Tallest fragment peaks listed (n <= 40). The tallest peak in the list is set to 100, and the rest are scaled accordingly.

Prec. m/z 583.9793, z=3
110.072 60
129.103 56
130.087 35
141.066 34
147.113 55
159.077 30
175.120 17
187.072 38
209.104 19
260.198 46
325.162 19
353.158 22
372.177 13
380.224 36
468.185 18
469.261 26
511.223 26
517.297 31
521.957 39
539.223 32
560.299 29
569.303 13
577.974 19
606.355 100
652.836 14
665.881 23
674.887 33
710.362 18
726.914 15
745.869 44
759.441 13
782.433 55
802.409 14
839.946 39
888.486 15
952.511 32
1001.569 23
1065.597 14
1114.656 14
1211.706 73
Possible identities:
#1 ADGSAHPLLEVRDEIK (0.99)
Modifications: none
Calculated mass: 1748.9057 Da
Mass error: +5.9 ppm
Cleavages seen: 10 of 15
Protein's organism: Nitratidesulfovibrio vulgaris
Neutral mass: 1748.916 Da
Residues whose order the peaks leave open: G3-A5, V11-E14
Ion assignments: imm H = 110.072, y1-H2O = 129.103, y1-NH3 = 130.087, y1 = 147.113, a2 = 159.077, b2 = 187.072, AH internal = 209.104, y2 = 260.198, GSAH internal = 353.158, y6²⁺ = 380.224, y14³⁺ = 521.957, b6 = 539.223, y15³⁺ = 560.299, parent-H2O³⁺ = 577.974, y10²⁺ = 606.355, y11-H2O²⁺ = 665.881, y11²⁺ = 674.887, b14²⁺ = 745.869, y6 = 759.441, y14²⁺ = 782.433, b15²⁺ = 802.409, y15²⁺ = 839.946, y7 = 888.486, y8 = 1001.569, y9 = 1114.656, y10 = 1211.706

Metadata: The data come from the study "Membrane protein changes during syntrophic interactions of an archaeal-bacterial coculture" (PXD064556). The study covers Nitratidesulfovibrio vulgaris str. Hildenborough and Methanococcus maripaludis S2. Enzyme: trypsin. Spectra were recorded on Orbitrap Exploris 480 using HCD fragmentation.